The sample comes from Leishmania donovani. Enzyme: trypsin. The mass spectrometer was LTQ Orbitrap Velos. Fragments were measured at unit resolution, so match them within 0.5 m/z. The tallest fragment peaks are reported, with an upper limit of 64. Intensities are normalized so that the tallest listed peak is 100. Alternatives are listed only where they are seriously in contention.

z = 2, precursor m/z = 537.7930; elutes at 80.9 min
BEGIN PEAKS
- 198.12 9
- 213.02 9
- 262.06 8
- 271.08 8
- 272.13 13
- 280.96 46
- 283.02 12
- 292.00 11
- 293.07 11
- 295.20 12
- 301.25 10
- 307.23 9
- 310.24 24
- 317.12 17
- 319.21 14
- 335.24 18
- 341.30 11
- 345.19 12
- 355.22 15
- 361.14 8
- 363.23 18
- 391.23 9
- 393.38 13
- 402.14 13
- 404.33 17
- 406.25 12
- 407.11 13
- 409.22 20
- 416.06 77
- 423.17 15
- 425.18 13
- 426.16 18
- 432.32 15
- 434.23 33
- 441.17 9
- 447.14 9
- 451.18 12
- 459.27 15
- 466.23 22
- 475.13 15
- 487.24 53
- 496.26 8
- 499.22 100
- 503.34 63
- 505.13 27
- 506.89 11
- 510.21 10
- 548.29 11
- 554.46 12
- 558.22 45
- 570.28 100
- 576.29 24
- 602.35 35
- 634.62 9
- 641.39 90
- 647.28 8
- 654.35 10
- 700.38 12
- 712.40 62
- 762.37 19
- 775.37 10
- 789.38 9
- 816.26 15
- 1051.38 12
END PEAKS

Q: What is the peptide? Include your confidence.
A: GTGFAAAPNLR (0.99)

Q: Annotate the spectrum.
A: b3-H2O = 198.12, a4 = 335.24, b4-H2O = 345.19, b4 = 363.23, y3 = 402.14, a5 = 406.25, b5 = 434.23, b6-H2O = 487.24, y4 = 499.22, a7 = 548.29, b7-H2O = 558.22, y5 = 570.28, b7 = 576.29, y6 = 641.39, y7 = 712.40

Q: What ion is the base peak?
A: m/z 499.22 represents y4, namely the last 4 residues (PNLR), charge 1+.

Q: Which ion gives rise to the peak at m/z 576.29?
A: The peak at m/z 576.29 is b7: the first 7 residues (GTGFAAA), charge 1+.

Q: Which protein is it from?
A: Uncharacterized protein (LdCL_180007700, A0A3Q8IJM4), residues 186 to 196; the same sequence is also encoded elsewhere (other genes: 2).

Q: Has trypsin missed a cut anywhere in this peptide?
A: Zero missed sites.